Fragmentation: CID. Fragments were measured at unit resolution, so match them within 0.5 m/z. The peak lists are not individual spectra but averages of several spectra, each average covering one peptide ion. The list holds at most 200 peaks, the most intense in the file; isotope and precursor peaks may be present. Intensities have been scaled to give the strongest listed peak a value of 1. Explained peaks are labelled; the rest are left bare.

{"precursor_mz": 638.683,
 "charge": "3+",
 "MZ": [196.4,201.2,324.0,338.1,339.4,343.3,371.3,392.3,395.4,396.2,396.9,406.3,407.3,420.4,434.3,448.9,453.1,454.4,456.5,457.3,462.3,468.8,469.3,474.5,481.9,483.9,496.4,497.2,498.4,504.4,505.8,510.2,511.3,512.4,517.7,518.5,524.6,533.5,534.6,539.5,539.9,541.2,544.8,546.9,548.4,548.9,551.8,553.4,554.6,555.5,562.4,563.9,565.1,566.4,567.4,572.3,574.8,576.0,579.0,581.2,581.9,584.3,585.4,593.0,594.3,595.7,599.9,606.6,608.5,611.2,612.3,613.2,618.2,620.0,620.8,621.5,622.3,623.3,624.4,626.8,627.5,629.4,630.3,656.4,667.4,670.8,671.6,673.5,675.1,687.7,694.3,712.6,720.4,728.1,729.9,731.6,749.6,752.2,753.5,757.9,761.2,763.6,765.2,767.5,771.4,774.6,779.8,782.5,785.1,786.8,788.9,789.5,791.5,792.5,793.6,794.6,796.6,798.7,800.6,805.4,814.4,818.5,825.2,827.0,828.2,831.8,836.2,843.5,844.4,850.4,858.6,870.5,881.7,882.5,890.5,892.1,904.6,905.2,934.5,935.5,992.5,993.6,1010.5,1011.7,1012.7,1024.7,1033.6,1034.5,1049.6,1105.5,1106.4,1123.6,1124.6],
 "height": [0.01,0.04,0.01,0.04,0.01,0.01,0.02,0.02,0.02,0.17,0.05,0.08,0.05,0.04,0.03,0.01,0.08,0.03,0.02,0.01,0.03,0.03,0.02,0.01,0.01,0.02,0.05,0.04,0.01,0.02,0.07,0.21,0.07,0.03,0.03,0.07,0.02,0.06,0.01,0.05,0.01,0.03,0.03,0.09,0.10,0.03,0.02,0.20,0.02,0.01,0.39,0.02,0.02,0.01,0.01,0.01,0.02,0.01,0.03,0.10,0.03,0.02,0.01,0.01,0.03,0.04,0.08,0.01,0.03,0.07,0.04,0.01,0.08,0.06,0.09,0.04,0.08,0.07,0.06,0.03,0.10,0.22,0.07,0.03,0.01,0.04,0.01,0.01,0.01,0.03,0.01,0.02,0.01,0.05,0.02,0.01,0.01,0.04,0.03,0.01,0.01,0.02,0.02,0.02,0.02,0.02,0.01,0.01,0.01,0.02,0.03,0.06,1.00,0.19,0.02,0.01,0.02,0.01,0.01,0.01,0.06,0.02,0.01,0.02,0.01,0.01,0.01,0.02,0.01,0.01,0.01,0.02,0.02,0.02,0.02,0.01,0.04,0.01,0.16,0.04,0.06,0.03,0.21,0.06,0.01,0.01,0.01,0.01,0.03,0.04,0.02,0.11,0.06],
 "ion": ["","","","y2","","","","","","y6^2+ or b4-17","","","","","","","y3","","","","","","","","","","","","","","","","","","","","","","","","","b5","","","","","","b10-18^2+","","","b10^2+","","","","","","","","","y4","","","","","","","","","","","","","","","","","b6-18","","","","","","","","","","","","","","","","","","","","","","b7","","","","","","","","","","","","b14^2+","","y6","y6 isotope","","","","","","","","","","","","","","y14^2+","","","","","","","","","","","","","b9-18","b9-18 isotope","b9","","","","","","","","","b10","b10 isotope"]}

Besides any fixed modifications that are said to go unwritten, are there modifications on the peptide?
No.

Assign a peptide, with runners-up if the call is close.
EVLAQVLQEIPLQDYR 99%

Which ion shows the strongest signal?
At m/z 791.5: y6, corresponding to the last 6 residues (PLQDYR), charge 1+.

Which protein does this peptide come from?
Rho-GTPase-activating protein 8 (rga8, Q09697), residues 208 to 223.